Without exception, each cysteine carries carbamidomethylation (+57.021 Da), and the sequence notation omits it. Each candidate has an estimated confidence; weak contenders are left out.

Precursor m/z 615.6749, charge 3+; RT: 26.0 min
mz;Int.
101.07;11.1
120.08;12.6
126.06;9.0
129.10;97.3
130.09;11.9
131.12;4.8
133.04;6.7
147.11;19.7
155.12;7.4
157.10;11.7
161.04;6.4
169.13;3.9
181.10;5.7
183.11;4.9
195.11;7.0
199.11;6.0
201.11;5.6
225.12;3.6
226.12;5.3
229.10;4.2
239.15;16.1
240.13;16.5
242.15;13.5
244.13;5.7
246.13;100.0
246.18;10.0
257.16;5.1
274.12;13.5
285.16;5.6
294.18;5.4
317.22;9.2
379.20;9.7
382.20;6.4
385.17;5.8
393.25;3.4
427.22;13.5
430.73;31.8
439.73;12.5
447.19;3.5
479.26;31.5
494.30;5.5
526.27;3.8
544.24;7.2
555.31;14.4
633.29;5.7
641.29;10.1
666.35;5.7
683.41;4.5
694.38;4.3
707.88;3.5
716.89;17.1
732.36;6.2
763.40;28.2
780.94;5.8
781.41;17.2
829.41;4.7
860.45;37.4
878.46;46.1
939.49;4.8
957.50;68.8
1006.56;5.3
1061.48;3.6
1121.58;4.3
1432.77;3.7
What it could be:
1. [Carbamyl]-IQKPTLDKPSAETFVK - 90%
Monoisotopic mass: 1844.0044 Da
Mass error: -0.8 ppm
Share of listed intensity explained: 54%
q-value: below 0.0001
Protein's organism: Mus musculus
Peak identities:
| m/z | ion |
|---|---|
| 147.11 | y1+ +K |
| 246.18 | y2+ +V |
| 393.25 | y3+ +F |
| 494.30 | y4+ +T |
| 694.38 | y6+ +AE |
| 781.41 | y7+ +S |
| 878.46 | y8+ +P |
| 439.73 | y8++ |
| 1006.56 | y9+ +K |
| 1121.58 | y10+ +D |
| 1432.77 | y13+ +PTL |
| 716.89 | y13++ |
| 780.94 | y14++ +K |
| 157.10 | b1+ +[Carbamyl]-I |
| 285.16 | b2+ +Q |
| 130.09 | y1-NH3+ |
| 763.40 | y7-H2O+ |
| 382.20 | y7-H2O++ |
| 860.45 | y8-H2O+ |
| 430.73 | y8-H2O++ |
| 707.88 | y13-H2O++ |
| 129.10 | a1+ |
| 257.16 | a2+ |
| 181.10 | internal PT-H2O |
| 199.11 | internal PT |
| 244.13 | internal DK |
| 385.17 | internal PSAE |
| 427.22 | internal PTLD |
| 555.31 | internal PTLDK |
| 633.29 | internal PSAETF |
| 101.07 | imm(Q) |
| 120.08 | imm(F) |

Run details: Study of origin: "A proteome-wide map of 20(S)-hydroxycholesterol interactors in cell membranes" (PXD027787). The sample was taken from Mus musculus. Cleavage enzyme: trypsin. Fragmentation technique: HCD.